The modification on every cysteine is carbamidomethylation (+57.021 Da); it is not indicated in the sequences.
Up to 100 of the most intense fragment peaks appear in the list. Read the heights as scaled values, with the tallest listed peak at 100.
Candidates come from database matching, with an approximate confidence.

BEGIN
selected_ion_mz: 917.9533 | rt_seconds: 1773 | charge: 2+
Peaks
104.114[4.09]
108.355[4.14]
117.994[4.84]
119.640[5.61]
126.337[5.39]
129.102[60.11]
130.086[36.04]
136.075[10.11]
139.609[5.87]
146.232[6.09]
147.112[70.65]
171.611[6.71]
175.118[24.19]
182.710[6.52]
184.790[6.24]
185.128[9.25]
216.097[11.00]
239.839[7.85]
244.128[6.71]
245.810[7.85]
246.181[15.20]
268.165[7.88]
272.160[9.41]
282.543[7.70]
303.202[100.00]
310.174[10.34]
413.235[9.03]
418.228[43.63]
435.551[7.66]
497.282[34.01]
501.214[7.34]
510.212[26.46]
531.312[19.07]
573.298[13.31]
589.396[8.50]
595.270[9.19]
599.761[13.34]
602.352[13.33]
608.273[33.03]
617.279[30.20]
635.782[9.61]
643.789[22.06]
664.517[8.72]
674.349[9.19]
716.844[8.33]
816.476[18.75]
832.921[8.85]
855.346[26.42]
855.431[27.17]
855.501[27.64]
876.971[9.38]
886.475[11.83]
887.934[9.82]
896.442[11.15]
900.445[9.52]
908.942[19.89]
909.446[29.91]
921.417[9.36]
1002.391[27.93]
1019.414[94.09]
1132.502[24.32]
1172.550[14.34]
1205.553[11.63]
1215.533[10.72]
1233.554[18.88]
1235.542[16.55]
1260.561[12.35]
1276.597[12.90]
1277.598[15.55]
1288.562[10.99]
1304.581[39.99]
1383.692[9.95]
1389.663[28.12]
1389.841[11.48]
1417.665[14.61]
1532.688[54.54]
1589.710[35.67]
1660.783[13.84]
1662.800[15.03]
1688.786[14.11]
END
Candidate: RVTSENCGDLTAIDGVK, 99%
Modified residues: only the fixed ones
Calculated mass: 1833.8891 Da
Intensity explained: 64%
Neutral mass: 1833.892 Da
Order not fixed by the main ion series: R1-E5, N6-D9
Annotated peaks:
y1-H2O+	129.102
y1-NH3+	130.086
y1+	147.112
internal AI	185.128
y2+	246.181
y3+	303.202
y4+	418.228
b9-H2O++	501.214
b9++	510.212
y5+	531.312
b5+	573.298
y6+	602.352
b11-H2O++	608.273
b11++	617.279
b12-H2O++	643.789
y8+	816.476
prec-H2O++	908.942
prec-H2O++ isotope	909.446
b9-NH3+	1002.391
b9+	1019.414
b10+	1132.502
a11+	1205.553
b11-H2O+	1215.533
b11+	1233.554
a12+	1276.597
a12+ isotope	1277.598
b12+	1304.581
b13+	1417.665
b14+	1532.688
b15+	1589.710
y16-H2O+	1660.783
b16+	1688.786

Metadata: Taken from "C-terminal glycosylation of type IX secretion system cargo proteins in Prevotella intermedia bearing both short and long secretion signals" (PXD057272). Source organism: Prevotella intermedia ATCC 25611 = DSM 20706. Sample details: strain: ATCC 25611; medium: brain-heart infusion and tryptic soy broth with hemin, vitamin K and cysteine; time: 24 h growth. The protein sample was treated with trypsin for digestion. Tandem mass spectra were obtained on Orbitrap Fusion Lumos.